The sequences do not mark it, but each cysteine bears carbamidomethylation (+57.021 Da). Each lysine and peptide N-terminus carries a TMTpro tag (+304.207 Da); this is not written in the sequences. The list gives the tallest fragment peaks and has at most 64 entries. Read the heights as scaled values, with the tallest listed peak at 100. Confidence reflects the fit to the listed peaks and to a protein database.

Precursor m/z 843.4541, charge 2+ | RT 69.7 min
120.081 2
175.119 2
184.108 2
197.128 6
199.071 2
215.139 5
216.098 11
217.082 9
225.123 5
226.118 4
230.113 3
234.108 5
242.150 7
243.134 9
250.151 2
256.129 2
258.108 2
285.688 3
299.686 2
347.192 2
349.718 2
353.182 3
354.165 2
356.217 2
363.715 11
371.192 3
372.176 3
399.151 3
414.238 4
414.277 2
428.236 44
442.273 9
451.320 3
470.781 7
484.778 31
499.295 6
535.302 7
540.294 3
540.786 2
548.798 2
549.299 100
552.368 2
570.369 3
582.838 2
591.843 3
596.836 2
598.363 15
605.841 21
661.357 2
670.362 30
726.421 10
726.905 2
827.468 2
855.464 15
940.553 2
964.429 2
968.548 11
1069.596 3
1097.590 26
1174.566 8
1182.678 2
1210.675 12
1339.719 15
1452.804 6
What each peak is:
  549.299 b_7^2
  484.778 b_6^2
  670.362 b_9^2
  1097.590 b_7
  605.841 b_8^2
  1339.719 b_9
  598.363 b_3
  855.464 b_5
  1210.675 b_8
  968.548 b_6
  216.098 y_2-H2O
  726.421 b_4
  243.134 EL internal
  442.273 b_1
  217.082 y_2-NH3
  242.150 LQ internal
  499.295 b_2
  1452.804 b_10
  225.123 EL-H2O internal
  234.108 y_2
  215.139 EL-CO internal
  230.113 QE-CO internal
  570.369 a_3
  540.294 b_7-H2O^2
  353.182 QEL-H2O internal
  372.176 ELE internal
  1069.596 a_7
  371.192 QEL internal
  354.165 ELE-H2O internal
  596.836 b_8-H2O^2
  356.217 LEI internal
  940.553 a_6
  661.357 b_9-H2O^2
  726.905 b_10^2
  414.277 a_1
  1182.678 a_8
  540.786 b_7-NH3^2
  258.108 QE internal
  347.192 y_3
  827.468 a_5
Peptide matches:
* HGVQELEIELQS: confident, 99%
PTMs: only the fixed ones
Formula: C67[13C]7H121N17[15N]2O25
Calculated monoisotopic mass: 1684.8957 Da
Explained intensity: 76%
Bonds covered: 10 of 11
From protein: Keratin, type I cytoskeletal 9 (KRT9, P35527)
Position in protein: 375-386
Observed mass: 1684.894 Da
Peptide ends: one end was not made by the enzyme
Order taken from the database: Q11-S12

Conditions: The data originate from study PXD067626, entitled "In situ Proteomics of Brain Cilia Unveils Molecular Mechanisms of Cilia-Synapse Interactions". The sample was sourced from Mus musculus. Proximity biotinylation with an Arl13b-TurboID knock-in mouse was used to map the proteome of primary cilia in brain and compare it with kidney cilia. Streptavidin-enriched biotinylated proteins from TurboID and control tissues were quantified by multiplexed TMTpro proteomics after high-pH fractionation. Conditions of this sample: extract: streptavidin-enriched biotinylated proteins; fraction: fraction 2. Proteolysis was carried out with trypsin. Which fragmentation method? HCD.